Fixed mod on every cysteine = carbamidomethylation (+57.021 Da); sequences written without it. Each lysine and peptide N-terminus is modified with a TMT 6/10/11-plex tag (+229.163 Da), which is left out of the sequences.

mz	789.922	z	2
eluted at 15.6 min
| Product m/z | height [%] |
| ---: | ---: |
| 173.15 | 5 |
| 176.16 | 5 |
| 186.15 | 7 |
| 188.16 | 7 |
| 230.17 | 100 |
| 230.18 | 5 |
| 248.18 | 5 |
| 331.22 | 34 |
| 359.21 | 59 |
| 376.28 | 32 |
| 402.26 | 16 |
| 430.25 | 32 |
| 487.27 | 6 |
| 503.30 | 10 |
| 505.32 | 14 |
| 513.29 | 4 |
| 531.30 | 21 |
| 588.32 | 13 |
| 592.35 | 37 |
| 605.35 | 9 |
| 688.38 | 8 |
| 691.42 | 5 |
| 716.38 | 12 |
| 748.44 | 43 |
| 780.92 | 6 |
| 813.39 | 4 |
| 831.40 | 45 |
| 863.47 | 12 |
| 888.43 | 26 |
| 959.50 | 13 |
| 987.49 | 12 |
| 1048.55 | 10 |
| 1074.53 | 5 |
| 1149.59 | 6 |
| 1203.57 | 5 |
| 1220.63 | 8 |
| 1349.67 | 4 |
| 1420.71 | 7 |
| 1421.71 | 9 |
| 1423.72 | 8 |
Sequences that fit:
  EATGQDGVSEK [0.99]
Chemical formula: C60[13C]8H113N15[15N]2O25; Explained intensity: 89%; Bond coverage: 10 of 10; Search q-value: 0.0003; Observed mass: 1577.829 Da; Residues whose order the peaks leave open: none
Fragment annotation: 230.17 is cleaved tag, 331.22 is a1, 359.21 is b1, 376.28 is y1, 402.26 is a2, 430.25 is b2, 503.30 is a3, 505.32 is y2, 513.29 is b3-H2O, 531.30 is b3, 588.32 is b4, 592.35 is y3, 688.38 is a5, 691.42 is y4, 716.38 is b5, 748.44 is y5, 780.92 is prec-H2O 2+, 813.39 is b6-H2O, 831.40 is b6, 863.47 is y6, 888.43 is b7, 959.50 is a8, 987.49 is b8, 1048.55 is y8, 1074.53 is b9, 1149.59 is y9, 1203.57 is b10, 1220.63 is y10

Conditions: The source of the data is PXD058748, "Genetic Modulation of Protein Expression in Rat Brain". The sample derives from Rattus norvegicus. The protease used was trypsin. Mass spectrometer Orbitrap Fusion, fragmentation HCD.